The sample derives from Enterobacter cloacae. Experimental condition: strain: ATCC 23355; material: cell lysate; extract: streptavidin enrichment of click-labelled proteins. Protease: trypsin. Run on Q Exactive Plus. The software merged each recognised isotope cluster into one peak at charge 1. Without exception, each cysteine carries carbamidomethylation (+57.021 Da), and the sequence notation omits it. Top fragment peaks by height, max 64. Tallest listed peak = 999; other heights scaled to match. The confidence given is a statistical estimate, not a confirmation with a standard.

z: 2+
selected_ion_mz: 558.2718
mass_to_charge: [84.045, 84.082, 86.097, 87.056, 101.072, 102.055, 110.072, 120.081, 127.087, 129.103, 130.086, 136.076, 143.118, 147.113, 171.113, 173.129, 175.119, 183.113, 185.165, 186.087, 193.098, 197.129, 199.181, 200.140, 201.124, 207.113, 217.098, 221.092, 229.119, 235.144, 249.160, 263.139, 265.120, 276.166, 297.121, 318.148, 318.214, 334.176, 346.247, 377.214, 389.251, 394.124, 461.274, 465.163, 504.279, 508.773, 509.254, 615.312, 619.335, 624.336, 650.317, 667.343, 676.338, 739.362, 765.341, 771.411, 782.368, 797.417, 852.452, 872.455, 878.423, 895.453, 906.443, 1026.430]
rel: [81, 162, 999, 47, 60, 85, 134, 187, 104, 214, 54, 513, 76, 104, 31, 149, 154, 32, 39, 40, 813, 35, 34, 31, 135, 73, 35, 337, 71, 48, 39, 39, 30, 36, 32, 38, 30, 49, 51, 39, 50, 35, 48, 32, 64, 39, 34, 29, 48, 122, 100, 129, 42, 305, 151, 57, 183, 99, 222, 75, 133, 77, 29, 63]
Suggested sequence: GYLDYDAK[Carbamyl]K
Reliability: 90%
Modifications: carbamylation on K8
Chemical formula: C50H74N12O17
Calculated mass: 1114.5295 Da
Precursor mass error: -0.4 ppm
Source protein: Peptide chain release factor 2 (prfB, A0A4Q2EBW3)
Position in protein: 23-31
Taxon: Enterobacter cloacae
Measured neutral mass: 1114.529 Da
Annotated peaks:
ion	m/z
Imm-K-NH3	84.082
Imm-L/I	86.097
y1-H2O	129.103
y1-NH3	130.086
Imm-Y	136.076
y1	147.113
a2	193.098
int LD-CO	201.124
b2	221.092
int LD	229.119
y2	318.214
b3	334.176
y3	389.251
int DYD	394.124
int DYDA	465.163
y4	504.279
y5-NH3	650.317
y5	667.343
y6-NH3	765.341
y6	782.368
y7-NH3	878.423
y7	895.453